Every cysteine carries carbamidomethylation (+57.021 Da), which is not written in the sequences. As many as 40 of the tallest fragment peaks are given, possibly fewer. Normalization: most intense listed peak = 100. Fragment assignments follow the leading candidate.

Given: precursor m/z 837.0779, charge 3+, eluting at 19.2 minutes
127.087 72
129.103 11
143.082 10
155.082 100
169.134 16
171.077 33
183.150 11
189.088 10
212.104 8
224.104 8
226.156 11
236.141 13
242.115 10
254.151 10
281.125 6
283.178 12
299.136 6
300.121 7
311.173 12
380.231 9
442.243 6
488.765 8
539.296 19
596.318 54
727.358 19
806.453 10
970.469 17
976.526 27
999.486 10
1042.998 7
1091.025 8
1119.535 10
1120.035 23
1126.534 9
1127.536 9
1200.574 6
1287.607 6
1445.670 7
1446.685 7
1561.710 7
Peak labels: {"y4": 442.243, "y5 +P": 539.296, "y6 +G": 596.318, "y8 +PI": 806.453, "y10 +P(+15.99)G": 976.526, "y10²⁺": 488.765, "b2 +GP": 155.082, "b3 +V": 254.151, "b4 +G": 311.173, "b24²⁺": 1091.025, "b25²⁺ +G": 1119.535, "y24-NH3²⁺": 1120.035, "b3-H2O": 236.141, "a2": 127.087, "a3": 226.156, "a4": 283.178, "int(GP(+15.99)-CO)": 143.082, "int(GP(+15.99))": 171.077, "int(TS)": 189.088}
Sequence: GPVGP(+15.99)SGP(+15.99)P(+15.99)GKDGTSGHP(+15.99)GPIGPP(+15.99)GPR (very low)
Neutral mass: 2508.212 Da

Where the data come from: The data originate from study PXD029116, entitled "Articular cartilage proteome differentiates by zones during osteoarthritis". The analysed material came from Homo sapiens. Proteomes of human articular cartilage were compared between superficial, middle and deep zones. Cartilage came from osteoarthritis patients and from normal donors. The design supports zone comparisons within the cartilage. Sample conditions: material: articular cartilage; extract: superficial zone. Protein cleavage by trypsin. Mass spectrometer: Q Exactive.